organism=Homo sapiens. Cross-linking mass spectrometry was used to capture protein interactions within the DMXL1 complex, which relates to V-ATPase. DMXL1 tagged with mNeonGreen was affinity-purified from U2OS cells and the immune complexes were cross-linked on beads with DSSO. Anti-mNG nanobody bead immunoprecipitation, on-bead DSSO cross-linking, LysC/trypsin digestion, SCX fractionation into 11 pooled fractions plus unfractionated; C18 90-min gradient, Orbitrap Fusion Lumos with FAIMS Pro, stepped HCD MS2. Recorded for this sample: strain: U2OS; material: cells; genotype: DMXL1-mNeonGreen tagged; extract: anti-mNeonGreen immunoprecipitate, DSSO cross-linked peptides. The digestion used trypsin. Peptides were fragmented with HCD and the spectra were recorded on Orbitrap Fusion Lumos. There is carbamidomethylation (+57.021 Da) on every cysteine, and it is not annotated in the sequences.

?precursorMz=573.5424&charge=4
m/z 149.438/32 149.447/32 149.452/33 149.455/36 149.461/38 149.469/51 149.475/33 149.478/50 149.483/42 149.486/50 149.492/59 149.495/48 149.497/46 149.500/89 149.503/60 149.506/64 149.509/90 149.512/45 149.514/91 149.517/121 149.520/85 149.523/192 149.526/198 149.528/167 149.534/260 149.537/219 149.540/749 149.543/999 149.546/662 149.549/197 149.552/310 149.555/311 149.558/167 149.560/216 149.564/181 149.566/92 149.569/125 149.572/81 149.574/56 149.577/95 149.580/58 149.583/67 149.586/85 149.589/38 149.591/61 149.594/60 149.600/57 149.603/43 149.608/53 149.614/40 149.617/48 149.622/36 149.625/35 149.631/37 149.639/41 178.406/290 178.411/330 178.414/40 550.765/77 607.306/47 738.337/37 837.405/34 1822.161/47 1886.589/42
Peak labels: 738.337 (y7), 837.405 (y8 +V), 550.765 (b10²⁺), 607.306 (b11²⁺ +I)
Proposed sequence: NQEHHNALGVILQVSSNSTSR 60%